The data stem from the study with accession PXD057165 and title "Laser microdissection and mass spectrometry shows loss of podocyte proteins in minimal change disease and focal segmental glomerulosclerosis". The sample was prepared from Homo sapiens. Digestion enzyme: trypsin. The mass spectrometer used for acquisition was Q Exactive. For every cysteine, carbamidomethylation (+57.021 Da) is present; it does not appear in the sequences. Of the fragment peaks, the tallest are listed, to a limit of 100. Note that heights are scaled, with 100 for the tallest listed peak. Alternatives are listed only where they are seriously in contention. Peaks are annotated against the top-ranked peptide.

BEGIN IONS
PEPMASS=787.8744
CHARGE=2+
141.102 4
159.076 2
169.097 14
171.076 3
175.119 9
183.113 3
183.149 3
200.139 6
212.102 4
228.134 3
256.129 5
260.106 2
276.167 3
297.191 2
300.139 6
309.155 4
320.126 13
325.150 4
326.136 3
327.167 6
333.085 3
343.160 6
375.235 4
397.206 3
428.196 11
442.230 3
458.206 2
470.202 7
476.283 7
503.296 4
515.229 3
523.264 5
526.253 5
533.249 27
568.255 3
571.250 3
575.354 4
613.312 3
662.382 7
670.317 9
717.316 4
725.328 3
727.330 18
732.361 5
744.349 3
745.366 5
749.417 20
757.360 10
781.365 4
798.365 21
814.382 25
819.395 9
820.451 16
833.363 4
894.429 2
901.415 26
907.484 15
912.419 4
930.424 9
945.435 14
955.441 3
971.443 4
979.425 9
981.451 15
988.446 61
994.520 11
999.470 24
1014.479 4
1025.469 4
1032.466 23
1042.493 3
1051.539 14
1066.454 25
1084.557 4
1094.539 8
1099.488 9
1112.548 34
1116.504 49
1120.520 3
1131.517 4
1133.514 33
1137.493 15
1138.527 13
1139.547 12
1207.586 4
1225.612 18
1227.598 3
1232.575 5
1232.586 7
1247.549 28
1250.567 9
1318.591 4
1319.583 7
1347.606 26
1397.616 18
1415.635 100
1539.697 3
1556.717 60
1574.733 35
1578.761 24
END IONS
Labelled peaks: y1 +R (175.119); y2 +T (276.167); y4 +PC (533.249); y6 +GH (727.330); y7 +A (798.365); y8 +F (945.435); y9 +S (1032.466); y10 +T (1133.514); y11 +V (1232.586); y12 +D (1347.606); b2 +QV (228.134); b3 +D (343.160); b4 +V (442.230); b10 (1042.493); b11 +P (1139.547); b3-H2O (325.150); b3-NH3 (326.136); b5-NH3 (526.253); b10-NH3 (1025.469); a2 (200.139); prec (1574.733)
Rank 1: QVDVTSFAGHPCTR
Estimated confidence: confident
Runners-up: none
Formula: C66H103N21O22S
Share of listed intensity explained: 23%
Precursor neutral mass: 1573.734 Da
Stretches of unproven order: Q1-V2, G9-H10